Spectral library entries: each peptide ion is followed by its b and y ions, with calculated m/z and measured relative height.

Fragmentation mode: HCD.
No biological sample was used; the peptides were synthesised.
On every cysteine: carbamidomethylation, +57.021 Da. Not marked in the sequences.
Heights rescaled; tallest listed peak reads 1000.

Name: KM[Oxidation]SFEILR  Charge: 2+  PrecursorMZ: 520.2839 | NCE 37
<pre>
764.430:1000 = y6
175.119:345 = y1
677.398:230 = y5
911.466:178 = y7
530.330:175 = y4
401.287:171 = y3
288.203:81 = y2
276.138:33 = b2
752.365:16 = b6
639.281:16 = b5
</pre>

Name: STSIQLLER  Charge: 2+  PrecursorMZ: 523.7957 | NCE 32
<pre>
658.388:1000 = y5
858.504:926 = y7
530.330:477 = y4
771.472:309 = y6
189.087:280 = b2
417.246:254 = y3
175.119:162 = y1
304.162:142 = y2
276.119:63 = b3
329.698:36 = y5^2
386.240:22 = y6^2
389.203:18 = b4
959.552:12 = y8
517.262:11 = b5
630.346:10 = b6
429.756:7 = y7^2
480.280:6 = y8^2
</pre>

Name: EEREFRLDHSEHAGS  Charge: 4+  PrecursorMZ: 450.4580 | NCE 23
<pre>
424.206:1000 = b6^2
522.575:861 = b12^3
419.199:812 = y11^3
565.261:440 = b14^3
404.863:419 = b9^3
544.236:245 = b4
538.262:236 = b8^2
546.254:229 = b13^3
106.050:195 = y1
163.071:152 = y2
587.242:133 = y6
714.829:113 = b11^2
294.125:98 = y6^2
606.791:82 = b9^2
362.654:68 = y7^2
433.874:57 = b10^3
514.247:56 = y13^3
234.108:49 = y3
500.210:32 = y5
415.194:28 = b3
371.167:25 = y4
476.888:21 = b11^3
476.710:14 = y9^2
</pre>

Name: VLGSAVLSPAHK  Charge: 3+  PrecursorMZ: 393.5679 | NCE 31
<pre>
147.113:1000 = y1
452.262:882 = y4
652.378:717 = y6
539.294:542 = y5
284.172:364 = y2
751.446:296 = y7
355.209:286 = y3
428.250:242 = b5
213.160:196 = b2
</pre>

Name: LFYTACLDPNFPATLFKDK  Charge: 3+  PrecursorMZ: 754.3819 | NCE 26
<pre>
1000.993:1000 = y17^2
261.160:673 = b2
869.423:498 = b7
868.937:460 = y15^2
833.419:405 = y14^2
639.348:372 = y11^2
1277.689:265 = y11
460.266:211 = y8^2
1074.527:157 = y18^2
424.223:132 = b3
696.862:110 = y12^2
753.404:103 = y13^2
525.271:85 = b4
596.308:71 = b5
984.450:67 = b8
1392.716:65 = y12
537.303:54 = y4
822.472:53 = y7
147.113:49 = y1
751.435:45 = y6
390.235:44 = y3
1195.545:44 = b10
1066.593:36 = y9
533.800:36 = y9^2
756.339:32 = b6
650.387:25 = y5
376.221:16 = y6^2
</pre>

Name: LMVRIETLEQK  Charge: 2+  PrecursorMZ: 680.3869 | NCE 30
<pre>
1085.602:1000 = b9
956.560:346 = b8
1213.661:341 = b10
275.171:323 = y2
147.113:271 = y1
742.428:188 = b6
843.476:176 = b7
404.214:74 = y3
618.346:72 = y5
245.132:65 = b2
543.305:65 = b9^2
623.845:45 = y10^2
500.301:43 = b4
517.298:33 = y4
860.472:21 = y7
613.385:20 = b5
607.334:17 = b10^2
558.325:16 = y9^2
1115.642:16 = y9
747.388:16 = y6
478.784:13 = b8^2
1016.573:12 = y8
</pre>

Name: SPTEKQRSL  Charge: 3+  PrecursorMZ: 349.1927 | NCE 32
<pre>
631.389:1000 = y5
503.294:935 = y4
431.243:578 = y7^2
861.479:520 = y7
760.431:451 = y6
375.235:309 = y3
316.198:259 = y5^2
185.092:186 = b2
479.769:134 = y8^2
380.719:100 = y6^2
219.134:70 = y2
414.222:65 = b7^2
132.102:57 = y1
827.437:23 = b7
286.140:9 = b3
</pre>

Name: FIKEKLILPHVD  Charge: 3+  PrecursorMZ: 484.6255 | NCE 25
<pre>
596.358:1000 = y10^2
610.382:765 = b10^2
467.225:736 = y4
580.309:423 = y5
693.393:261 = y6
233.113:254 = y2
380.242:245 = b6^2
436.784:229 = b7^2
261.160:210 = b2
652.900:200 = y11^2
493.326:178 = b8^2
370.172:150 = y3
646.392:139 = b5
759.476:96 = b6
134.045:78 = y1
403.742:73 = y7^2
323.700:70 = b5^2
532.311:65 = y9^2
518.297:56 = b4
541.852:49 = b9^2
806.477:47 = y7
347.200:47 = y6^2
467.790:37 = y8^2
872.560:32 = b7
659.916:28 = b11^2
234.116:26 = y4^2
290.658:24 = y5^2
389.255:19 = b3
985.644:15 = b8
1063.615:14 = y9
</pre>

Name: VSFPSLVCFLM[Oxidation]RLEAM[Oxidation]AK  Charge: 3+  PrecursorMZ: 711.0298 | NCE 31
<pre>
899.457:1000 = y15^2
850.930:453 = y14^2
701.338:367 = y11^2
750.872:334 = y12^2
807.414:296 = y13^2
187.108:274 = b2
147.113:265 = y1
436.222:185 = y4
972.991:150 = y16^2
218.150:127 = y2
1016.507:124 = y17^2
365.185:99 = y3
621.323:69 = y10^2
890.444:66 = b8
1401.669:58 = y11
834.450:54 = y7
565.265:52 = y5
1241.638:25 = y10
981.486:22 = y8
334.176:14 = b3
</pre>